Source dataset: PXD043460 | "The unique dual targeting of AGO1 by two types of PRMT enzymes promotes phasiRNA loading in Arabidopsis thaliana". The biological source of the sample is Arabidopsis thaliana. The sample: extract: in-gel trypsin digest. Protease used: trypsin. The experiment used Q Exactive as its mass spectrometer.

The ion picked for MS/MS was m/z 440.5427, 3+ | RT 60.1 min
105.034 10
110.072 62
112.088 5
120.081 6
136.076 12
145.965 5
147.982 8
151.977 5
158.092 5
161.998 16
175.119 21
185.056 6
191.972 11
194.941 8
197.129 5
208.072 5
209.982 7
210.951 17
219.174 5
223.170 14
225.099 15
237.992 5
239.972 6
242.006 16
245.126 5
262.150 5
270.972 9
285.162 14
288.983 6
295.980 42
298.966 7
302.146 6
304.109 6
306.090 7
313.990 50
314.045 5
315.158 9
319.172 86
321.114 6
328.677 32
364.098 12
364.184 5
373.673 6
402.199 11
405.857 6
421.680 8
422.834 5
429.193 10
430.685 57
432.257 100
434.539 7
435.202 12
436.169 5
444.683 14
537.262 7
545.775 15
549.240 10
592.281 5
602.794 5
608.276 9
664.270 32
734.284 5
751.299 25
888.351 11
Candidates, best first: {"DNYRDSHLGSR": 0.99}
Mass error: +3.7 ppm; Bonds covered: 9 of 10; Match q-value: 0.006; Peptide ends: one end was not made by the enzyme
Identified fragments:
105.034 10 none
110.072 62 imm(H)
112.088 5 imm(R-17)
120.081 6 none
136.076 12 imm(Y)
145.965 5 none
147.982 8 none
151.977 5 none
158.092 5 y_1-17
161.998 16 none
175.119 21 y_1
185.056 6 none
191.972 11 none
194.941 8 none
197.129 5 none
208.072 5 none
209.982 7 none
210.951 17 none
219.174 5 none
223.170 14 none
225.099 15 internal SH
237.992 5 none
239.972 6 none
242.006 16 none
245.126 5 y_2-17
262.150 5 y_2
270.972 9 none
285.162 14 y_5^2+
288.983 6 none
295.980 42 none
298.966 7 none
302.146 6 y_3-17
304.109 6 none
306.090 7 none
313.990 50 none
314.045 5 none
315.158 9 none
319.172 86 y_3
321.114 6 none
328.677 32 y_6^2+
364.098 12 none
364.184 5 y_9^3+
373.673 6 none
402.199 11 y_10^3+
405.857 6 none
421.680 8 none
422.834 5 none
429.193 10 none
430.685 57 none
432.257 100 y_4
434.539 7 precursor-18^3+
435.202 12 none
436.169 5 b_7-17^2+
444.683 14 b_7^2+
537.262 7 y_9-17^2+
545.775 15 y_9^2+
549.240 10 b_4
592.281 5 none
602.794 5 y_10^2+
608.276 9 none
664.270 32 b_5
734.284 5 none
751.299 25 b_6
888.351 11 b_7